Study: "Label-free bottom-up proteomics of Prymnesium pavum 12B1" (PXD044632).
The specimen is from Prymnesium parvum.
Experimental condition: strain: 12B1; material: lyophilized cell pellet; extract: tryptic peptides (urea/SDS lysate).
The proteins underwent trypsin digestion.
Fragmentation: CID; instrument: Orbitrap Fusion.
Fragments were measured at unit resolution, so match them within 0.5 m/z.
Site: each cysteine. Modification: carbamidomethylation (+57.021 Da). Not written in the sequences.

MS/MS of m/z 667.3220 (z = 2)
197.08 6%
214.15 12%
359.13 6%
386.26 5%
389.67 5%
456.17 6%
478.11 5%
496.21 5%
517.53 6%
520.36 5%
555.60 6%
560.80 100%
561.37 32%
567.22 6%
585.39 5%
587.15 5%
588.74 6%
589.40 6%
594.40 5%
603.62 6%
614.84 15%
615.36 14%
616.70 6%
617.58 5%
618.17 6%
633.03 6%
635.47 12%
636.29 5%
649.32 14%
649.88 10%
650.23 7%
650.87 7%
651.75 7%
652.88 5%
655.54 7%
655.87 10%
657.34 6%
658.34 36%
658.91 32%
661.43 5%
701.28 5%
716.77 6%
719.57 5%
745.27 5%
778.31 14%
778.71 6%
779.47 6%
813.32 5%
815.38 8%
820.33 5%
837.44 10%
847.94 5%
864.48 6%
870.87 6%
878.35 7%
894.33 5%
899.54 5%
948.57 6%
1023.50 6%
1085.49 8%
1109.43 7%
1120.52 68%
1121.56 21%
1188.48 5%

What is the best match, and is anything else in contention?
VNPWDTTELMK
Reliability: 0.98
Alternative assignments: none in contention

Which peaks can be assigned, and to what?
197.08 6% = b2-NH3
214.15 12% = b2
359.13 6% = unassigned
386.26 5% = unassigned
389.67 5% = unassigned
456.17 6% = unassigned
478.11 5% = unassigned
496.21 5% = unassigned
517.53 6% = unassigned
520.36 5% = y4
555.60 6% = unassigned
560.80 100% = y9++
561.37 32% = unassigned
567.22 6% = unassigned
585.39 5% = unassigned
587.15 5% = unassigned
588.74 6% = unassigned
589.40 6% = unassigned
594.40 5% = b5-H2O
603.62 6% = unassigned
614.84 15% = unassigned
615.36 14% = unassigned
616.70 6% = unassigned
617.58 5% = unassigned
618.17 6% = unassigned
633.03 6% = unassigned
635.47 12% = unassigned
636.29 5% = unassigned
649.32 14% = unassigned
649.88 10% = unassigned
650.23 7% = unassigned
650.87 7% = unassigned
651.75 7% = unassigned
652.88 5% = unassigned
655.54 7% = unassigned
655.87 10% = unassigned
657.34 6% = unassigned
658.34 36% = p-H2O++
658.91 32% = unassigned
661.43 5% = unassigned
701.28 5% = unassigned
716.77 6% = unassigned
719.57 5% = unassigned
745.27 5% = unassigned
778.31 14% = unassigned
778.71 6% = unassigned
779.47 6% = unassigned
813.32 5% = unassigned
815.38 8% = unassigned
820.33 5% = y7-NH3
837.44 10% = y7
847.94 5% = unassigned
864.48 6% = unassigned
870.87 6% = unassigned
878.35 7% = unassigned
894.33 5% = unassigned
899.54 5% = unassigned
948.57 6% = unassigned
1023.50 6% = y8
1085.49 8% = unassigned
1109.43 7% = unassigned
1120.52 68% = y9
1121.56 21% = y9 M+1
1188.48 5% = unassigned